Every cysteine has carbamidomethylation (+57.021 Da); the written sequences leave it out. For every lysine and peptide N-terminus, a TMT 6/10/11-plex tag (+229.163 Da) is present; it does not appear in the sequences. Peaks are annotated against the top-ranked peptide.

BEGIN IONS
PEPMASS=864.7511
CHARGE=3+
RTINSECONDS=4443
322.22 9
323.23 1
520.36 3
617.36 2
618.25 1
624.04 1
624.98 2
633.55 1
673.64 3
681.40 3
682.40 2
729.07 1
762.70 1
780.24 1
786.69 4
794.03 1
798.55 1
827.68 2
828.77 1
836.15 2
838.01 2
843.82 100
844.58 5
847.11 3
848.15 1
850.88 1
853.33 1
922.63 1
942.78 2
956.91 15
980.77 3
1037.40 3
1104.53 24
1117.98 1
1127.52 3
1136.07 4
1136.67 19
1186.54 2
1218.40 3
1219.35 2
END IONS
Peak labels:
y2 +FR: 322.22
y5 +PM(+15.99)D: 681.40
y15 3+: 617.36
b13 2+: 843.82
b15 2+ +PE: 956.91
b18 2+ +PM(+15.99)D: 1136.07
y5 isotope: 682.40
Proposed peptide: EGQEATCSRPQIVPEPM(+15.99)DFR, 90%
Modified residues: oxidation on M17
Share of listed intensity explained: 57%
Bond coverage: 4 of 19
Protein: Nuclear autoantigen Sp-100 (SP100, P23497)
Protein's organism: Homo sapiens
Neutral mass: 2591.231 Da

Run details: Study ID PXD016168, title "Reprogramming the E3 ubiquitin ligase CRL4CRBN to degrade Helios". In terms of species, the sample is from Homo sapiens. Conditions of this sample: run type: fraction series; strain: Jurkat; material: cells; health: T-cell acute lymphoblastic leukemia cell line; time: 4 hours; tmt channels: vehicle (DMSO) x3, ALV1 1 µM, ALV2 1 µM; fraction: 13. enzyme=trypsin. Mass spectrometer: Orbitrap Fusion Lumos. Fragmentation method: CID. MS2 resolution: low (0.5 m/z tolerance).